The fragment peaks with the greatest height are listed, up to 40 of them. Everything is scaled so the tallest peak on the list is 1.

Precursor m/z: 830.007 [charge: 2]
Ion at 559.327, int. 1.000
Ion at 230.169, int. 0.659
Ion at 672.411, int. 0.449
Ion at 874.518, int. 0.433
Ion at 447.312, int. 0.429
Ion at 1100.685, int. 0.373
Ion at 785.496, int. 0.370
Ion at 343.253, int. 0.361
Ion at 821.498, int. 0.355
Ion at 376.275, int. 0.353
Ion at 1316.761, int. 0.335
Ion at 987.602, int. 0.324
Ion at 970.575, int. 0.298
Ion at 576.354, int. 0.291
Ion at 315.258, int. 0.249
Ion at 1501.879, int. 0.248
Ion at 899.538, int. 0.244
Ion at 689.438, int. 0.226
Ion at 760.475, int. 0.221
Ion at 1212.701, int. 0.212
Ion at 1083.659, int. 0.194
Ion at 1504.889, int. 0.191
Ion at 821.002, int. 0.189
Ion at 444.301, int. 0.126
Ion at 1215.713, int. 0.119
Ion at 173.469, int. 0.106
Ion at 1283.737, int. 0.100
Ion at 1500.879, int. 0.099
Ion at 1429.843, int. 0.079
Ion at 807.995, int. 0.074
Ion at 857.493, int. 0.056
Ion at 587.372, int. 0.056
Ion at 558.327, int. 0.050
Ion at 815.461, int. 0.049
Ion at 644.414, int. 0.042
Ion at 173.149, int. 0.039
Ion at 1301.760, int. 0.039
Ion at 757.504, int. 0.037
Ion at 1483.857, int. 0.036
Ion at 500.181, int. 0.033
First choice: [TMT6plex]-ITDIINALEAK[TMT6plex]
Probability correct: 99%
PTMs: a TMT 6/10/11-plex tag on the N-terminus and a TMT 6/10/11-plex tag on K11; Elemental formula: C69[13C]8H133N15[15N]2O22; Calculated mass: 1658.0020 Da; Share of listed intensity explained: 88%; Bonds covered: 10 of 10; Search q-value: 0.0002; From protein: 2-isopropylmalate synthase (CTHT_0012270, G0S142); Taxon: Chaetomium thermophilum; Order not fixed by the main ion series: none
Fragment ions: 230.169 [intact tag]; 315.258 [a1+]; 343.253 [b1+]; 376.275 [y1+]; 444.301 [b2+]; 447.312 [y2+]; 559.327 [b3+]; 576.354 [y3+]; 644.414 [a4+]; 672.411 [b4+]; 689.438 [y4+]; 757.504 [a5+]; 760.475 [y5+]; 785.496 [b5+]; 821.002 [precursor-H2O++]; 821.498 [precursor-NH3++]; 857.493 [y6-NH3+]; 874.518 [y6+]; 899.538 [b6+]; 970.575 [b7+]; 987.602 [y7+]; 1083.659 [b8+]; 1100.685 [y8+]; 1212.701 [b9+]; 1215.713 [y9+]; 1283.737 [b10+]; 1316.761 [y10+]

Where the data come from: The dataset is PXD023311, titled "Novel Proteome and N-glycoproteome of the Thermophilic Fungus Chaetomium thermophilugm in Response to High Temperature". This sample is of Thermochaetoides thermophila origin. Sample conditions: strain: CGMCC 3.17990; material: mycelium; medium: CCM medium; time: 3 days growth; temperature: 30, 50 and 55 °C mixed in one TMT set; fraction: 14. Proteolytic enzyme: trypsin. Instrument and fragmentation method: Q Exactive Plus, HCD.